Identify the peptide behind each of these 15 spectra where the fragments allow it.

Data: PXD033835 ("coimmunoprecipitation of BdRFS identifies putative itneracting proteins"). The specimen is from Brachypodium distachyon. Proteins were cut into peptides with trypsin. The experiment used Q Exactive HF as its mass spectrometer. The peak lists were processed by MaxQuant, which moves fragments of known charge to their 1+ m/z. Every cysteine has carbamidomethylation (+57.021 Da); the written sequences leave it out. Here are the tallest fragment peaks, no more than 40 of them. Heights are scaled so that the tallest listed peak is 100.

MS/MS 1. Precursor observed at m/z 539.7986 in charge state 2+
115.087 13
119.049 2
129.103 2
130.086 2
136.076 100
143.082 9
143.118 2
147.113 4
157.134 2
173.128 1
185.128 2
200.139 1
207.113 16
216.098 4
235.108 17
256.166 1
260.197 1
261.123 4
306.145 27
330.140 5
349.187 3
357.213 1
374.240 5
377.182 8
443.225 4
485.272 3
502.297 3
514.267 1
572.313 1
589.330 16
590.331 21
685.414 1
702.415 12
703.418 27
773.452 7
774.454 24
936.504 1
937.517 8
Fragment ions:
136.076 Imm-Y
306.145 b3
235.108 AY internal
207.113 AY-CO internal
589.330 y5
115.087 a2
702.415 y6
143.082 b2
377.182 b4
773.452 y7
374.240 y3
330.140 SQN internal
147.113 y1
216.098 SQ internal
443.225 LSQN internal
502.297 y4
349.187 a4
485.272 y4-NH3
130.086 y1-NH3
129.103 y1-H2O
185.128 AL internal
157.134 AL-CO internal
357.213 y3-NH3
260.197 y2
Matches:
  AAYALSQNLK, probability 0.99

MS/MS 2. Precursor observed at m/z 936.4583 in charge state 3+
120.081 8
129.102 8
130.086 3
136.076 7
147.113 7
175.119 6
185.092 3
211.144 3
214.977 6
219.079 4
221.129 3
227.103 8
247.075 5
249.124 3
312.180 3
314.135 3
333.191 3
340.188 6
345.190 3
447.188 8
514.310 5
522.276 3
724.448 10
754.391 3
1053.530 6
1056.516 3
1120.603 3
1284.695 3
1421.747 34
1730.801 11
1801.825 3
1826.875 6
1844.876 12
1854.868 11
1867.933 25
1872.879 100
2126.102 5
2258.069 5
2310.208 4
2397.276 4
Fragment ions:
1421.747 y13
1867.933 y17
120.081 Imm-F
447.188 PYAD internal
136.076 Imm-Y
340.188 y5-H2O^2
1053.530 y9
175.119 y1
2258.069 y20
312.180 y2
754.391 y6
249.124 b2
221.129 a2
Matches:
  FTMGLFENPYADPSLAGELGKQEHR, probability 0.90

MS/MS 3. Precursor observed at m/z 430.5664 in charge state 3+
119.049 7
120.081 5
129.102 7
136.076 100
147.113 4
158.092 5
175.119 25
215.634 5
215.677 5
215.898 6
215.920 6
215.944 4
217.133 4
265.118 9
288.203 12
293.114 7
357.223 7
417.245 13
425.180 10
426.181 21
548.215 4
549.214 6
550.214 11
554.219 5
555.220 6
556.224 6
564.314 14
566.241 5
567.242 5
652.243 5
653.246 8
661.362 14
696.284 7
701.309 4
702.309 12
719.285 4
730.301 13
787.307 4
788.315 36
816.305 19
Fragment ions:
175.119 y1
564.314 y4
661.362 y5
417.245 y3
120.081 Imm-F
158.092 y1-NH3
Matches:
  KAVENSPFLER, probability 0.90

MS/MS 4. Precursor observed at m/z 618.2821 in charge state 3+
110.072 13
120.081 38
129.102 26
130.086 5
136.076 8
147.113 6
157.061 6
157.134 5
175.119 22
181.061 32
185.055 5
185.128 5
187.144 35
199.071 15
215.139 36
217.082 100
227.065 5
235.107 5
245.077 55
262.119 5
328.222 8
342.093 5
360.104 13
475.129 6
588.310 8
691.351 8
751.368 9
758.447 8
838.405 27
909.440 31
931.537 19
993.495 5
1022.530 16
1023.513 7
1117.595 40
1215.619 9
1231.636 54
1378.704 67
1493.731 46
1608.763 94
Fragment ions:
217.082 a2
1608.763 y14
1378.704 y12
245.077 b2
1231.636 y11
1493.731 y13
1117.595 y10
120.081 Imm-F
175.119 y1
931.537 y8
360.104 b3
475.129 b4
342.093 b3-H2O
227.065 b2-H2O
262.119 FN internal
Matches:
  DEDDFNGESETAVLRR, probability 0.90

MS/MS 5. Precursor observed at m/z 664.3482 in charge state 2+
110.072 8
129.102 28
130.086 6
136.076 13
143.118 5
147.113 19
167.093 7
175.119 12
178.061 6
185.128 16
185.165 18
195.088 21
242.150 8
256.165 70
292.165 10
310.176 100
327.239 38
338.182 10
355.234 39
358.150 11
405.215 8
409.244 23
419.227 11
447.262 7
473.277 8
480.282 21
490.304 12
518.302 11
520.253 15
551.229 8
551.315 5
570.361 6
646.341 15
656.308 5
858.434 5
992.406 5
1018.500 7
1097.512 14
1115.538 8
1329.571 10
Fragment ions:
129.102 y1-H2O
147.113 y1
185.165 a2
1097.512 y9-H2O
136.076 Imm-Y
1115.538 y9
130.086 y1-NH3
858.434 y7
Matches:
  VIQEFKDGYTK, probability 0.90

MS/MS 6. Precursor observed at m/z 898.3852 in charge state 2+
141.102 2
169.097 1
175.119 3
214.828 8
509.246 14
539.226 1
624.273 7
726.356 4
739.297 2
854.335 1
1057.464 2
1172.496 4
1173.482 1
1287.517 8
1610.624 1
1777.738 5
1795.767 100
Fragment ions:
1795.767 p
509.246 y5
1287.517 b13
624.273 y6
1172.496 b12
175.119 y1
1057.464 b11
739.297 y7
141.102 a2
169.097 b2
854.335 y8
Matches:
  APPAYGGGRDDDDGGYGR, probability 0.90

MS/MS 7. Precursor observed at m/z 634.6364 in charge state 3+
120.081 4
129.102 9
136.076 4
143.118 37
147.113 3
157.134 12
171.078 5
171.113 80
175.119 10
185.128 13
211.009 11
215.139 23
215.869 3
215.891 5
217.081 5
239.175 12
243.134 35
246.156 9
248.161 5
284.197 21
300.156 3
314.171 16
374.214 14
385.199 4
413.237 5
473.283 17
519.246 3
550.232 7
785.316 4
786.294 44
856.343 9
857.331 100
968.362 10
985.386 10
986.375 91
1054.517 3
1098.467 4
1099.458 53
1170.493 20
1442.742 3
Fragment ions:
129.102 y1-H2O
248.161 y2
217.081 b2
120.081 Imm-F
136.076 Imm-Y
1442.742 y12
147.113 y1
1054.517 y9
519.246 y9-NH3^2
Matches:
  TDNEPYKAEMQTFVTK, probability 0.90

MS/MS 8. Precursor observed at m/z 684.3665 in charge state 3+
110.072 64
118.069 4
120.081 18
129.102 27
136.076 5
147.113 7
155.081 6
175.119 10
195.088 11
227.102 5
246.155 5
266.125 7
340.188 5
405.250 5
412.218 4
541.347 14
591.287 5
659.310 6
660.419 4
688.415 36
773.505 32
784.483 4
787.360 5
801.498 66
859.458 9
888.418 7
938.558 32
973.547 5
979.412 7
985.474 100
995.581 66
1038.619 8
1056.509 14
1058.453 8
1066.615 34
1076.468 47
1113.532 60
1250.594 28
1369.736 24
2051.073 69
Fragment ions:
985.474 y8
2051.073 p
995.581 b9
801.498 b7
110.072 Imm-H
1113.532 y10
688.415 b6
1066.615 b10
773.505 a7
938.558 b8
1250.594 y11
120.081 Imm-F
541.347 b5
1056.509 y9
195.088 HG internal
175.119 y1
1038.619 a10
266.125 HGA internal
888.418 y7
659.310 y5
136.076 Imm-Y
660.419 a6
Matches:
  RGTIIFIHGAPTQSFSYR, probability 0.99

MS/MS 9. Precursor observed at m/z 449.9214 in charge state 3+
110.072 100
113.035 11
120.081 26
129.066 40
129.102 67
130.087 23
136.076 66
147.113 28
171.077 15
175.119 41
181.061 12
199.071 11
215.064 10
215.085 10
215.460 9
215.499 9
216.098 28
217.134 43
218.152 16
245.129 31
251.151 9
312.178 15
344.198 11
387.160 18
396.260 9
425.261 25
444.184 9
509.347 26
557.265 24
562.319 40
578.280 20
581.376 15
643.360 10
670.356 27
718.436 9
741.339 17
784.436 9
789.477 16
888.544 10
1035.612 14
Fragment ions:
110.072 Imm-H
129.102 y1-H2O
216.098 b2
147.113 y1
120.081 Imm-F
130.087 y1-NH3
789.477 y7
218.152 y2
581.376 y5
1035.612 y9
344.198 PFV internal
199.071 b2-NH3
888.544 y8
718.436 y6
Matches:
  TNPFVAHHLLAK, probability 0.99

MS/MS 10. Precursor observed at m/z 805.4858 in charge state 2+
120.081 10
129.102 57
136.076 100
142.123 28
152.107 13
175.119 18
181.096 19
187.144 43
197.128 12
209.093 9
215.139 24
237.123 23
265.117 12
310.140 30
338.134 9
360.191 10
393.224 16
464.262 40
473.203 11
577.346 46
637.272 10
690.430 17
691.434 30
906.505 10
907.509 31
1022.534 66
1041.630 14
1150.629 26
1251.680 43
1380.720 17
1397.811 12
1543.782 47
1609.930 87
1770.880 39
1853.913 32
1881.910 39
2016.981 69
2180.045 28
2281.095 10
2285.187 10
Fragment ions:
129.102 y1-H2O
1041.630 y11
1397.811 y15
Matches:
  VIGGNKGGVVALVEGLK, probability 0.60
  anything else, probability 0.40

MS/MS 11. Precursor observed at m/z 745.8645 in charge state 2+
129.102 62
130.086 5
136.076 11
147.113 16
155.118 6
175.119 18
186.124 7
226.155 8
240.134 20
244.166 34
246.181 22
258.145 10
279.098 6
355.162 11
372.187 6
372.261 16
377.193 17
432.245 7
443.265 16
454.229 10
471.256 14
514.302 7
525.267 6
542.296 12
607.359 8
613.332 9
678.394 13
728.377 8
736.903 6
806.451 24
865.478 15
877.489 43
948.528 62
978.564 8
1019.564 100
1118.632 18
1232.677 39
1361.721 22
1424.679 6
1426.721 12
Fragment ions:
129.102 y1-H2O
246.181 y2
147.113 y1
865.478 y8
136.076 Imm-Y
978.564 y9
432.245 y4
279.098 b2
130.086 y1-NH3
Matches:
  YDSM(ox)LGTFKADVK, probability 0.90

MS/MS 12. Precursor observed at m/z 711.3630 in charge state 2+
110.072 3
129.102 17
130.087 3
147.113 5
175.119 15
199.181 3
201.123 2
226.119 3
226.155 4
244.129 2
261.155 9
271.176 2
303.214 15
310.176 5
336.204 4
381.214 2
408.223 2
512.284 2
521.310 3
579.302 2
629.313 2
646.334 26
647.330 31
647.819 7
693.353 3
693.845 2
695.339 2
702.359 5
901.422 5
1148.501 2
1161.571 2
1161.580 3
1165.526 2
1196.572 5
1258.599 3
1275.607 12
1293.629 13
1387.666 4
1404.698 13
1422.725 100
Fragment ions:
129.102 y1-H2O
1293.629 y11
1275.607 b11
261.155 y2
1196.572 y10
147.113 y1
702.359 p-H2O^2
901.422 b8
226.155 b2
130.087 y1-NH3
521.310 y4
1258.599 b11-NH3
244.129 y2-NH3
1161.571 b10
629.313 b11-H2O^2
408.223 y3
Matches:
  KPGMTRDDLFNK, probability 0.99

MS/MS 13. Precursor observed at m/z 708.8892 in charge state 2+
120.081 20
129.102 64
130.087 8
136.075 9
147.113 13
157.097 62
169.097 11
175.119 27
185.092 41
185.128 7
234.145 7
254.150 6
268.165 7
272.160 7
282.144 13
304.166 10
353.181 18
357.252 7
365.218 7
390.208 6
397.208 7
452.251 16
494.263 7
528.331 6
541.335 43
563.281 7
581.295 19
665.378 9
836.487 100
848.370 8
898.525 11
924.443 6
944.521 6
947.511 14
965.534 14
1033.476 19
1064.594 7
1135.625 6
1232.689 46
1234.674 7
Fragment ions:
836.487 y8
129.102 y1-H2O
157.097 a2
1232.689 y12
541.335 y5
185.092 b2
581.295 b6
353.181 b4
452.251 b5
965.534 y9
947.511 y9-H2O
147.113 y1
282.144 b3
169.097 PA internal
665.378 y13^2
130.087 y1-NH3
268.165 PAV internal
397.208 PAVE internal
1064.594 y10
494.263 PPAVE internal
365.218 PPAV internal
234.145 y2
563.281 b6-H2O
254.150 a3
1135.625 y11
Matches:
  SPPAVEPPTPPLSK, probability 0.99

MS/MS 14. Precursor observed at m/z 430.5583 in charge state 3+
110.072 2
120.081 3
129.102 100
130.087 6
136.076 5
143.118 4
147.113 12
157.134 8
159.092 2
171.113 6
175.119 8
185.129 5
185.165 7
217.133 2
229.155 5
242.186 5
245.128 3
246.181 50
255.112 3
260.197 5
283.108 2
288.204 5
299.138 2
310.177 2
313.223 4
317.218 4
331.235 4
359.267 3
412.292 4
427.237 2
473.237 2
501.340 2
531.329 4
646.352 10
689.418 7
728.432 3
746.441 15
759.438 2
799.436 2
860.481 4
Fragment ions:
129.102 y1-H2O
147.113 y1
130.087 y1-NH3
136.076 Imm-Y
120.081 Imm-F
473.237 y3
799.436 y6
427.237 b4-CH4SO
310.177 y2
Matches:
  M(ox)PFVPTKYYK, probability 0.90

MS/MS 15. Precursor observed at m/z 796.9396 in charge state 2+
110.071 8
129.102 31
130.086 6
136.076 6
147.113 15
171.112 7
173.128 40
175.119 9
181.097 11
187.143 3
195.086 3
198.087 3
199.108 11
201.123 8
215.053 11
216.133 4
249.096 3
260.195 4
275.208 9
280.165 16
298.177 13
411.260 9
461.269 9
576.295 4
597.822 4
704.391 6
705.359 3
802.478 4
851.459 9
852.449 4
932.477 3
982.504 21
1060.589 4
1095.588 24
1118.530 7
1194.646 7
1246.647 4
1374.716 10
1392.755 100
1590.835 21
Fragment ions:
1392.755 y12
173.128 a2
129.102 y1-H2O
1095.588 y9
982.504 y8
280.165 b3-H2O
147.113 y1
298.177 b3
199.108 PT internal
181.097 PT-H2O internal
461.269 y4
275.208 y2
851.459 y7
411.260 IPTV internal
201.123 b2
171.112 PT-CO internal
1194.646 y10
130.086 y1-NH3
704.391 y6
576.295 y5
597.822 y10^2
Matches:
  SIPTVLMFKDGEKK, probability 0.99